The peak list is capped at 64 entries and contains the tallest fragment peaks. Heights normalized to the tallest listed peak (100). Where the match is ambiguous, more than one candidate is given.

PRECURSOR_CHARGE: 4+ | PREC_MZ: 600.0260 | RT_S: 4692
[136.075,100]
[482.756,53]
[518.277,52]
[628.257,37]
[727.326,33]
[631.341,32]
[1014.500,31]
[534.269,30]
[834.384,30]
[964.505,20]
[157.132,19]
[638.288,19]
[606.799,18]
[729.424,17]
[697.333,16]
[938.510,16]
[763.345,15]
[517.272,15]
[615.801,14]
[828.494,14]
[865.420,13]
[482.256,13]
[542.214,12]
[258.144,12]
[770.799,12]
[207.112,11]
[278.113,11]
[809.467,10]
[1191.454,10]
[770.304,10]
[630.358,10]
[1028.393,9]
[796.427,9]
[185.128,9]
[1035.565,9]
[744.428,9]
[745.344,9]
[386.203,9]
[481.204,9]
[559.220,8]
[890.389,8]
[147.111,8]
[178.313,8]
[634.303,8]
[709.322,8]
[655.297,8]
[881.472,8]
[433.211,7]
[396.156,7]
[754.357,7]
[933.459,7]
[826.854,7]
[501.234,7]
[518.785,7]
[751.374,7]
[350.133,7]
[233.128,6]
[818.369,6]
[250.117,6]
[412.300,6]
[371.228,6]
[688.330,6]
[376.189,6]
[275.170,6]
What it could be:
#1 NPESAEVYNYYGELLLDQQK, carrying an aluminium ion in place of three protons (+23.958 Da) at an undetermined site (confidence 90%)
Fragment ions: immonium Y at 136.075, y_1 at 147.111, y_2-NH3 at 258.144, y_2 at 275.170, internal-YGE at 350.133, y_3-NH3 at 386.203, b_5-H2O at 481.204, y_9^2 at 534.269, y_4 at 542.214, y_10-H2O^2 at 606.799, y_10^2 at 615.801, b_6 at 628.257, y_5 at 655.297, y_11-H2O^2 at 688.330, y_11^2 at 697.333, b_7-H2O at 709.322, b_7 at 727.326, y_12-H2O^2 at 745.344, y_12^2 at 754.357, y_7 at 881.472, b_8 at 890.389

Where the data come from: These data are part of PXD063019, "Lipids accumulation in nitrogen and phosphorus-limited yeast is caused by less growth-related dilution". Organisms in this study: Yarrowia lipolytica and Rhodotorula toruloides. Proteolysis: trypsin. Fragmentation: HCD.